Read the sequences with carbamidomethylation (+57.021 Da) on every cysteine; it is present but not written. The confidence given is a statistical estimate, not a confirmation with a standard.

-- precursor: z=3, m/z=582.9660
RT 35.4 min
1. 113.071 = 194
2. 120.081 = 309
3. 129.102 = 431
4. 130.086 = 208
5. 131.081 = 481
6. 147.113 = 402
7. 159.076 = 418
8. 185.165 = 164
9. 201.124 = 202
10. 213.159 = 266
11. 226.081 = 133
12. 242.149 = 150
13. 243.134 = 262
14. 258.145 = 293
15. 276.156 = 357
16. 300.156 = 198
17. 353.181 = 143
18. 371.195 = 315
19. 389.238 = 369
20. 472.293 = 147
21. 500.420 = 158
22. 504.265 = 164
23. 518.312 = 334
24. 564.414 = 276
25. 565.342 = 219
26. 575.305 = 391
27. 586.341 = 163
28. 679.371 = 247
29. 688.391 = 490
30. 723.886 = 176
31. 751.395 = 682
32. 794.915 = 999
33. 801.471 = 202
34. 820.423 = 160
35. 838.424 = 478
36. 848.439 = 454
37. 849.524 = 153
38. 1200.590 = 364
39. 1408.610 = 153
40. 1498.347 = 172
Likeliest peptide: ASSGSADRDVILADLEK, probability 0.99
Formula: C72H123N21O29
Monoisotopic mass: 1745.8796 Da
Bonds covered: 12 of 16
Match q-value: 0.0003
Source protein: Remorin (DBP, O80837)
Order not fixed by the main ion series: G4-S5, A6-D7, R8-V10
Identified fragments: y15 2+ at 794.92, y14 2+ at 751.40, y6 at 688.39, a2 at 131.08, y16 2+ at 838.42, y1-H2O at 129.10, b2 at 159.08, y1 at 147.11, y5 at 575.31, y3 at 389.24, y2 at 276.16, y2-H2O at 258.15, internal VI at 213.16, internal LE at 243.13, y12 2+ at 679.37, y1-NH3 at 130.09, y7 at 801.47, internal LAD at 300.16, y4 at 504.27, internal VI-CO at 185.17, y10 2+ at 586.34

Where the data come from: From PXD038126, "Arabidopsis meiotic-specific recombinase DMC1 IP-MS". Species of origin: Arabidopsis thaliana. Experimental condition: treatment: anti-FLAG immunoprecipitation. Digested with trypsin. MS instrument: Orbitrap Fusion Lumos | fragmentation: HCD.